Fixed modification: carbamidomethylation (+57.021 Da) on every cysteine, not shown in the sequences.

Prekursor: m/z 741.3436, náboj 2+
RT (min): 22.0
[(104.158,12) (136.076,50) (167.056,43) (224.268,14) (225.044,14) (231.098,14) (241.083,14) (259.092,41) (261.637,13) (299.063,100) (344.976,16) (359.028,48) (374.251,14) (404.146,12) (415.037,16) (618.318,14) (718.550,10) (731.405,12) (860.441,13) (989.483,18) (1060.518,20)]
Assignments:
* 374.25 = y3
* 618.32 = y5
* 731.41 = y6
* 860.44 = y7
* 989.48 = y8
* 1060.52 = y9
* 259.09 = b2
* 241.08 = b2-H2O
* 404.15 = b3-H2O
* 231.10 = a2
* 136.08 = Imm-Y
Top hit: EEYAEEIEDARK
Assignment confidence: almost certain, 99%
Other candidates: none
Modifications: none | Chemical formula: C62H96N16O26 | Monoisotopic mass: 1480.6682 Da | Share of listed intensity explained: 44% | Bonds covered: 7 of 11 | Protein: Nitrate reductase [NADPH] (SMACR_07620, A0A8S8ZWY3) | Protein positions: 62-73 | Protein's organism: Sordaria macrospora | Order not fixed by the main ion series: E8-D9, A10-K12

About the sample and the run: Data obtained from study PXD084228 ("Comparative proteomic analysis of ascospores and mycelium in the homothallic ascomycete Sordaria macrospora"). Species: Sordaria macrospora. The sample: genotype: wild type; medium: SWG medium. The protein sample was treated with trypsin for digestion. Instrument: Q Exactive HF; fragmentation: HCD.